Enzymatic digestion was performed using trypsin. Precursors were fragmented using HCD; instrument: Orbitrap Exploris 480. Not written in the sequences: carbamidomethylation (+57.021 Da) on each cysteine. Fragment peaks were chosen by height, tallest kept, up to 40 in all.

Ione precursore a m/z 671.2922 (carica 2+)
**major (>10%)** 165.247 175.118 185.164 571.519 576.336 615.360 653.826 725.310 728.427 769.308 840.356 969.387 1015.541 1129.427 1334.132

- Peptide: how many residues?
  Number of residues: 11.

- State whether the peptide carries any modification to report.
  No.

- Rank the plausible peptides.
  IVCEATMMCAR
Conf.: almost certain

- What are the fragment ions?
  175.118: y1+; 769.308: y6+; 840.356: y7+; 969.387: y8+; 1129.427: y9+; 185.164: a2+

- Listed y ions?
  y1, y6, y7, y8 and y9.

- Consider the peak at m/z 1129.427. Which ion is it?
  m/z 1129.427 represents y9+, namely the last 9 residues (CEATMMCAR), charge 1+.

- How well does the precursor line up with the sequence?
  m/z calculated: 671.2927. Resulting error: -0.8 ppm.